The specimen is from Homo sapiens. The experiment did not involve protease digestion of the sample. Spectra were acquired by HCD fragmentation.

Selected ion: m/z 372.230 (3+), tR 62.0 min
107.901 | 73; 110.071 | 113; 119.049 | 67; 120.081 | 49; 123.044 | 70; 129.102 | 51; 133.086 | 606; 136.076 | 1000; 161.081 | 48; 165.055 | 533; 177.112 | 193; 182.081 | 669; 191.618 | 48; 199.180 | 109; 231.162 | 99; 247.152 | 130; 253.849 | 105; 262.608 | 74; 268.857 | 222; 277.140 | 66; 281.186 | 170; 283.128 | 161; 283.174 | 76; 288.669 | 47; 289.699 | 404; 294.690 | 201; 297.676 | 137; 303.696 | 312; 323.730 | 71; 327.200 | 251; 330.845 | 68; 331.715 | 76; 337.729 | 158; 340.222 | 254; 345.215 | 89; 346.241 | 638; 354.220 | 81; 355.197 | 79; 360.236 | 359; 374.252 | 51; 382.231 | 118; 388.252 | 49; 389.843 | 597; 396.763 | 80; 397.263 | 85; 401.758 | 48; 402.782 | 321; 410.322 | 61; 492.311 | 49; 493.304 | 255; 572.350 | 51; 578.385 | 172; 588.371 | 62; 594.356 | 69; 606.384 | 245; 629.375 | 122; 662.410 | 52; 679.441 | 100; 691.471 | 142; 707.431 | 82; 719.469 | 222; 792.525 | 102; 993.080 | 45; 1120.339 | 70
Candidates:
1. HRAKILITY (almost certain, 99%)
Modified residues: none
Molecular formula: C52H87N15O12
Explained intensity: 37%
Bond coverage: 5 of 8
Protein: Golgi-associated kinase 1B (GASK1B, Q6UWH4)
Residues: 498-506
Neutral mass: 1113.668 Da
Residues the ladder does not order: H1-K4
Peaks accounted for: [(110.071, "immonium H"), (136.076, "immonium Y"), (182.081, "y1+"), (247.152, "b4++"), (277.140, "b2-NH3+"), (283.128, "y2+"), (294.690, "b5-H2O++"), (303.696, "b5++"), (360.236, "b6++"), (493.304, "b4+"), (578.385, "a5+"), (588.371, "b5-H2O+"), (606.384, "b5+"), (691.471, "a6+"), (719.469, "b6+")]